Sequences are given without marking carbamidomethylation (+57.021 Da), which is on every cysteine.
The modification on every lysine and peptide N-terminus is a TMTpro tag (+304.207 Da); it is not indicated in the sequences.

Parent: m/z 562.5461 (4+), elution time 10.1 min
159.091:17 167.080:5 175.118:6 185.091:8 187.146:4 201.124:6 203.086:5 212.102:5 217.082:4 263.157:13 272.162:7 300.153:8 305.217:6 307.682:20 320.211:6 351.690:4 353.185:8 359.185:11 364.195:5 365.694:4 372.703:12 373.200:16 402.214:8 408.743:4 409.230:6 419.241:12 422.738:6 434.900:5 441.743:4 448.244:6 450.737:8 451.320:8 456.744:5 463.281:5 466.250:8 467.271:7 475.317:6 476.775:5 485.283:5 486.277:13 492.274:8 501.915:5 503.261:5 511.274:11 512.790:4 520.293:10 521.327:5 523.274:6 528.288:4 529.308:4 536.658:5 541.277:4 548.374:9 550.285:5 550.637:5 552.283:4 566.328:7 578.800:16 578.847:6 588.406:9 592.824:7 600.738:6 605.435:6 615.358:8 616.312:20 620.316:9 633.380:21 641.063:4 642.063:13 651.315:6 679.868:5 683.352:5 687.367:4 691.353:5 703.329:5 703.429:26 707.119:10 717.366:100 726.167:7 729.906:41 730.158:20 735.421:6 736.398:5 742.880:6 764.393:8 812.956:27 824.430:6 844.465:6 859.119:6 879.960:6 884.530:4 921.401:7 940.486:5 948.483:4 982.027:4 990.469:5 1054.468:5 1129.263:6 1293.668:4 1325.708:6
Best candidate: HTAMVSWGGVSIPNSPFR (prob. 0.99)
Mods: only the fixed ones; Elemental formula: C95[13C]7H156N26[15N]2O27S; Calculated mass: 2246.1591 Da; Cleavages seen: 10 of 17; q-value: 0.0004; Species: Homo sapiens; Neutral mass: 2246.155 Da; Order taken from the database: H1-T2, W7-G9, V10-I12, N14-S15, P16-F17
Labelled peaks:
- imm. W, 159.091
- y1, 175.118
- b2-H2O++, 263.157
- b2++, 272.162
- b3++, 307.682
- y6++, 359.185
- b4-H2O++, 364.195
- b4++, 373.200
- y3-NH3, 402.214
- y3, 419.241
- b5++, 422.738
- y8-NH3++, 450.737
- b6++, 466.250
- y10-H2O++, 528.288
- b7-H2O++, 550.285
- b8-H2O++, 578.800
- b9++, 616.312
- y5, 620.316
- y6, 717.366
- y14-H2O++, 742.880
- b5, 844.465

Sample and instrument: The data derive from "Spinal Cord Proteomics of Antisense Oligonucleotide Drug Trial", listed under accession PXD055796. Sample species: Homo sapiens. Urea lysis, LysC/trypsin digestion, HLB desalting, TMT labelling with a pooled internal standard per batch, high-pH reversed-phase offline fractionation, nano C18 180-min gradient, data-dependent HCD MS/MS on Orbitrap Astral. Conditions of this sample: run type: fraction series; material: spinal cord tissue; extract: high-pH reversed-phase peptide fraction; fraction: 23. The digestion used trypsin. Which instrument and fragmentation? Orbitrap Astral and HCD.